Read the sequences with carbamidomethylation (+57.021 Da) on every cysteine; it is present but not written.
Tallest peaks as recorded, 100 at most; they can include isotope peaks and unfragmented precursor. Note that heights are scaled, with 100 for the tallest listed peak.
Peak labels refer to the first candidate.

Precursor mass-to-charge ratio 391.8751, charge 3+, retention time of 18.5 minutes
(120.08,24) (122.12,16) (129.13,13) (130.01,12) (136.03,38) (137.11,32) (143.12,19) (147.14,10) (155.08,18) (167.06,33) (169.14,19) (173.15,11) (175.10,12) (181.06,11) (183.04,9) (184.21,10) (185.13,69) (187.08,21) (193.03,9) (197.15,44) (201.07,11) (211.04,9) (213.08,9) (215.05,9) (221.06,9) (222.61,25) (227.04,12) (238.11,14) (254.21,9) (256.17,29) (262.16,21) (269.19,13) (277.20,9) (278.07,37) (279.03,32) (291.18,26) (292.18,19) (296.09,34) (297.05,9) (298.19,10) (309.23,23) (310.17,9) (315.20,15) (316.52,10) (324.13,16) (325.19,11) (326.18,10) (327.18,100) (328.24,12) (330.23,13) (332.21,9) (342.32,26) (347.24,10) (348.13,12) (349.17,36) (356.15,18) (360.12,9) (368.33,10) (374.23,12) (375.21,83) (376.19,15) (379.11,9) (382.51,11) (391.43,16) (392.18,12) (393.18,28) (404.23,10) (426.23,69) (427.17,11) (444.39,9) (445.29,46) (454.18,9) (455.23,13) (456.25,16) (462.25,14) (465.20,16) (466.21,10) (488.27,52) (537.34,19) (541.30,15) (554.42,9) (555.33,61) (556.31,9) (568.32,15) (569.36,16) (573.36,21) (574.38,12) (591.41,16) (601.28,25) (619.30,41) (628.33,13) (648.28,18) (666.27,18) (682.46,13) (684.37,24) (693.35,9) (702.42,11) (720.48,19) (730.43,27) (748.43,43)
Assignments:
185.13 y(1) +R(+10)
256.17 y(2) +A
327.18 y(3) +A
426.23 y(4) +V
555.33 y(5) +E
278.07 y(5)^2
684.37 y(6) +E
349.17 y(9)^3 +R(+10)PP
296.09 b(2) +ER(+10)
197.15 b(3)^2 +P
619.30 b(5) +PE
748.43 b(6) +E
167.06 y(1)-H2O
238.11 y(2)-H2O
309.23 y(3)-H2O
427.17 y(4) M+1
556.31 y(5) M+1
Match: ER(+10)PPEEVAAR(+10)
How sure: 0.99
Theoretical neutral mass: 1172.6053 Da
Protein match: MICOS complex subunit MIC60 (IMMT, Q16891)
Location: 196-205
Species: Homo sapiens
Precursor neutral mass: 1172.603 Da
Stretches of unproven order: none

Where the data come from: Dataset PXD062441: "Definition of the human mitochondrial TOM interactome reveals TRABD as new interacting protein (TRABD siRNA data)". The biological source of the sample is Homo sapiens. Recorded for this sample: strain: HEK293 Flp-In T-REx; material: whole cell lysate; medium: SILAC DMEM high glucose with 10% dialyzed FBS; time: 72 h after siRNA transfection; silac mix: TRABD siRNA versus non-targeting siRNA. Peptides were produced with trypsin as the protease. The fragmentation method was HCD, and the measurements were made on Orbitrap Ascend. Fragments were measured at unit resolution, so match them within 0.5 m/z.